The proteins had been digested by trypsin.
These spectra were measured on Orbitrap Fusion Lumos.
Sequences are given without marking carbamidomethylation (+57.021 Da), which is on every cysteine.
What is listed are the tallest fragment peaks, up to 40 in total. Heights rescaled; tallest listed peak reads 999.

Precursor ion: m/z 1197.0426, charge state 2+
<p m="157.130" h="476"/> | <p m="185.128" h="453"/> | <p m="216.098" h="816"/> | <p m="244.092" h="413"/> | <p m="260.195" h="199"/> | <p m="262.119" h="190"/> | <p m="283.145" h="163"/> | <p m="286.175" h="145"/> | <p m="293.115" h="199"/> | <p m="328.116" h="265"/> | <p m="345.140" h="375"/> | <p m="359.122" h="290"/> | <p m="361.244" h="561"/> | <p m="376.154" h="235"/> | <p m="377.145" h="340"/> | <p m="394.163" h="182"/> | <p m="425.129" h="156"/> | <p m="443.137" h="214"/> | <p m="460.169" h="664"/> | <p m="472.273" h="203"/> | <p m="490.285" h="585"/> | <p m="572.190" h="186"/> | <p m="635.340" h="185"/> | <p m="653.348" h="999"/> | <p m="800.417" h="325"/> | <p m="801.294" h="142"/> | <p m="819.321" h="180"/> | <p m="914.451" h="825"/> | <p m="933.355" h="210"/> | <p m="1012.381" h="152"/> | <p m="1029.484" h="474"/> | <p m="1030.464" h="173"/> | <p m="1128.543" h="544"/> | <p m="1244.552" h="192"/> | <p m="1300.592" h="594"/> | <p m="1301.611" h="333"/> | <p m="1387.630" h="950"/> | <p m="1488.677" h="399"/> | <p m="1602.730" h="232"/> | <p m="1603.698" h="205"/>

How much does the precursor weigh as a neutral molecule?
A neutral mass of 2392.071 Da follows from (m/z − 1.00728) × 2.

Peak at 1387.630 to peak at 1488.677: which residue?
Taking the difference yields 101.047, in agreement with threonine (T), residue mass 101.048.

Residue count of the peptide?
Peptide length = 21 residues.

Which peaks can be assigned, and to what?
260.20: y2, 361.24: y3, 490.29: y4, 653.35: y5, 800.42: y6, 914.45: y7, 1029.48: y8, 1128.54: y9, 1300.59: y11, 1387.63: y12, 1488.68: y13, 1602.73: y14, 185.13: b2, 286.18: b3, 472.27: y4-H2O, 635.34: y5-H2O, 216.10: int. TN, 244.09: int. NE, 262.12: int. FN, 345.14: int. TNE, 377.15: int. DFN

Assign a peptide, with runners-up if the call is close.
AITNEDFNTSGDVDNFYETLK, probability 99%

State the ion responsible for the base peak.
m/z 653.348 is due to y5, that is, the last 5 residues (YETLK), charge 1+.

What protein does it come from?
Transgelin (g.10536, A0A1B6FMU2, Cuerna arida), residues 37 to 57.